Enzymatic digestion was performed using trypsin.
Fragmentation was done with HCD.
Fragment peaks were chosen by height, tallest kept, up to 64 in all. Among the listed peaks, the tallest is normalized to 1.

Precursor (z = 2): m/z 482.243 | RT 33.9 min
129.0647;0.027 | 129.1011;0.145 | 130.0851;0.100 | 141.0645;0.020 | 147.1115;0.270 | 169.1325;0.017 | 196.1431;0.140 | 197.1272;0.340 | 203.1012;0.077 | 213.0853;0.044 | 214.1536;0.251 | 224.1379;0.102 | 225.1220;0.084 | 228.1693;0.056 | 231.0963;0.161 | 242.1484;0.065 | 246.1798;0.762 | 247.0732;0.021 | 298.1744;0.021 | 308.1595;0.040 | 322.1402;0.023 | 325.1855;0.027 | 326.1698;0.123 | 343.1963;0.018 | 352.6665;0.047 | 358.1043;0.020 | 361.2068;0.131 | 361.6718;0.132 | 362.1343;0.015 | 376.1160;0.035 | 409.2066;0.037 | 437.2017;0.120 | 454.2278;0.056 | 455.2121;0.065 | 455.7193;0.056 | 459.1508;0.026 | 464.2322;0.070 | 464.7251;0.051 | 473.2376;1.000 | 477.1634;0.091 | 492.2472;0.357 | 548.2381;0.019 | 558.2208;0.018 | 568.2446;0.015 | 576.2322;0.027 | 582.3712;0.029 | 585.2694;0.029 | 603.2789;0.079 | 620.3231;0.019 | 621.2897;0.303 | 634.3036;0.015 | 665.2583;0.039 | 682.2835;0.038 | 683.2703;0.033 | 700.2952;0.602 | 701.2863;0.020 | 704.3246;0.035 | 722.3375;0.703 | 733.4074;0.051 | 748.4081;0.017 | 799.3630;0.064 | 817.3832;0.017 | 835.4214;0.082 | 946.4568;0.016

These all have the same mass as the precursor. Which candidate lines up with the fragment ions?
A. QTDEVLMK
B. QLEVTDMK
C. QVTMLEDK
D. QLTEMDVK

Final answer: D, QLTEMDVK.

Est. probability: 99%
Fragment matches: 129.1011 y1-18 | 130.0851 y1-17 | 147.1115 y1 | 203.1012 internal TE-28 | 213.0853 internal TE-18 | 214.1536 a2 | 224.1379 b2-18 | 225.1220 b2-17 | 228.1693 y2-18 | 231.0963 internal TE | 242.1484 b2 | 246.1798 y2 | 247.0732 internal MD | 325.1855 b3-18 | 326.1698 b3-17 | 343.1963 b3 | 352.6665 y6-18^2 | 358.1043 internal EMD-18 | 361.2068 y3 | 361.6718 y6^2 | 362.1343 internal TEM | 376.1160 internal EMD | 409.2066 y7-18^2 | 454.2278 b4-18 | 455.2121 b4-17 | 473.2376 precursor-18^2 | 477.1634 internal TEMD | 492.2472 y4 | 585.2694 b5-18 | 603.2789 b5 | 621.2897 y5 | 700.2952 b6-18 | 704.3246 y6-18 | 722.3375 y6 | 799.3630 b7-18 | 835.4214 y7